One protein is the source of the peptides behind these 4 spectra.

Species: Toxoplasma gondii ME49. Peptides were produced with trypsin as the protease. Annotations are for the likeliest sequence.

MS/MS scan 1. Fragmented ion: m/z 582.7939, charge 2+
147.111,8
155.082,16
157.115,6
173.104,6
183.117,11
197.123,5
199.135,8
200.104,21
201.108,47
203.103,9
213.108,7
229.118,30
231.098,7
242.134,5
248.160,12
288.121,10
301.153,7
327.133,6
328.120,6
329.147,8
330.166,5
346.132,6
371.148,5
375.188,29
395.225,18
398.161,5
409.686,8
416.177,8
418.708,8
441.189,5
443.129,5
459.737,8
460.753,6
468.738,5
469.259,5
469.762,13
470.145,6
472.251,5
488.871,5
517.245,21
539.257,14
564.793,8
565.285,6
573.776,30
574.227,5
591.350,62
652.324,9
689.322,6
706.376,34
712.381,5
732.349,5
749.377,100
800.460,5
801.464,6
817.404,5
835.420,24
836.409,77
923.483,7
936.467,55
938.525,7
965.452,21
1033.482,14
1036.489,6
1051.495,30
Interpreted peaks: y1 (147.11), b2 (229.12), y2 (248.16), b3 (330.17), y3 (395.23), y8++ (468.74), y9-H2O++ (517.25), y5 (591.35), y6 (706.38), y7-H2O (817.40), y7 (835.42), y8 (936.47), y9-H2O (1033.48), y9 (1051.50)
Assignment: LDTEDPVFTK, near certain, 99%
Probably mixed in: GAAESPLGC(cam)FR (2+), giving b3 (200.10), b4 (329.15), b5 (416.18), y5 (652.32), y6 (749.38), y7 (836.41), y8 (965.45), y9 (1036.49)

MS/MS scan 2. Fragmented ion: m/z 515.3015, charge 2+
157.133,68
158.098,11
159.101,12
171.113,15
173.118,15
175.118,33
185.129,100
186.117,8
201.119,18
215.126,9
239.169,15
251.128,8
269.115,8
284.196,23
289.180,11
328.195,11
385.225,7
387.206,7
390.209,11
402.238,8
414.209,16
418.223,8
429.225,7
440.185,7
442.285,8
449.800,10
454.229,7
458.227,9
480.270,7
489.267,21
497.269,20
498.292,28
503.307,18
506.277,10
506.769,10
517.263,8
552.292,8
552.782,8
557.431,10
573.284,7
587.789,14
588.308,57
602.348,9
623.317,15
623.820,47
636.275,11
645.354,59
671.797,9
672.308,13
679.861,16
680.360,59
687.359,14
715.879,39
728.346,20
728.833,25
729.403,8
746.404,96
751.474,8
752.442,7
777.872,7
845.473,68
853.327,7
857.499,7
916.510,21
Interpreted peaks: a2 (157.13), b2 (185.13), b3 (284.20), y4 (418.22), y5 (489.27), y7 (645.35), y8 (746.40), y9 (845.47), y10 (916.51)
Assignment: LAVTGVAEAAK, near certain, 99%

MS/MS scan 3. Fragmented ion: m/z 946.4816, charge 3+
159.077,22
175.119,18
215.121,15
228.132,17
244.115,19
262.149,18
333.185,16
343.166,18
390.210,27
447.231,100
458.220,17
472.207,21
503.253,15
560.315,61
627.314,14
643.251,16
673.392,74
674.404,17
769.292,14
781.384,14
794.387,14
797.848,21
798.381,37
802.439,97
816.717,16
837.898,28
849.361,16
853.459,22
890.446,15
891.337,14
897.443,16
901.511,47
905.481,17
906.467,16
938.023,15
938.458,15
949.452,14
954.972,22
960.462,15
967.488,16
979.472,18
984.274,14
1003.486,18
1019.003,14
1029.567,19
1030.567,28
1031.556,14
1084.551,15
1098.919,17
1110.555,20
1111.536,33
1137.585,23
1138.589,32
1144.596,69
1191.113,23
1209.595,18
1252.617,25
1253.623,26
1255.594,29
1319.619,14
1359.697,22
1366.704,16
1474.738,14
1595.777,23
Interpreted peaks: b2 (159.08), y1 (175.12), y2 (262.15), y3 (333.19), y4 (390.21), y5 (447.23), b5 (458.22), DQVE internal (472.21), y6 (560.32), y7 (673.39), y8 (802.44), y9 (901.51), b19-NH3++ (960.46), b10 (967.49), y10 (1029.57), b12 (1137.59), b12 iso1 (1138.59), y11 (1144.60), b13 (1252.62), b13 iso1 (1253.62)
Assignment: ASLDATLSHAGLDLNDVDQVELLGGASR, near certain, 99%

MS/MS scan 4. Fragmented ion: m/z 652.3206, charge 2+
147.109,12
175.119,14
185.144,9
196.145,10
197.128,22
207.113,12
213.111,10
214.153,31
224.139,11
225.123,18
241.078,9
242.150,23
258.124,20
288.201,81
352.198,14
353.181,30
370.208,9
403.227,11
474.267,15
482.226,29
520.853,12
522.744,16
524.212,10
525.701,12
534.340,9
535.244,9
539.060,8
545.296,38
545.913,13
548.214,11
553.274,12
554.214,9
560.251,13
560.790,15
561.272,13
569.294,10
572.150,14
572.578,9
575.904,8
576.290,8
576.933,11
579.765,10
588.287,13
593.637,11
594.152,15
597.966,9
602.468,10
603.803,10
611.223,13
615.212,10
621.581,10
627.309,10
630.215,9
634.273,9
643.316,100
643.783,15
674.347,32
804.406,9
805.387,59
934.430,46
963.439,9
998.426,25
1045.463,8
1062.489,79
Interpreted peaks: y1 (175.12), a2 (214.15), b2-H2O (224.14), b2-NH3 (225.12), b2 (242.15), y2 (288.20), b3-H2O (352.20), b3-NH3 (353.18), b3 (370.21), y3 (403.23), y4 (474.27), b4-NH3 (482.23), y9-H2O++ (522.74), y10++ (588.29), parent-H2O++ (643.32), y6 (674.35), y7 (805.39), y8 (934.43), b9-H2O (998.43), y9-NH3 (1045.46), y9 (1062.49)
Assignment: QLQEMEAADLR, near certain, 99%

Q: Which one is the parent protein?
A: DnaK family protein (TGME49_226830, S8F106).

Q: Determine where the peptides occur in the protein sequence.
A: ASLDATLSHAGLDLNDVDQVELLGGASR (408-435), LAVTGVAEAAK (557-567), QLQEMEAADLR (693-703), LDTEDPVFTK (847-856).

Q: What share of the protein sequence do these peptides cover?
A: Residues covered: 60; residues in the protein: 938; coverage: 6%.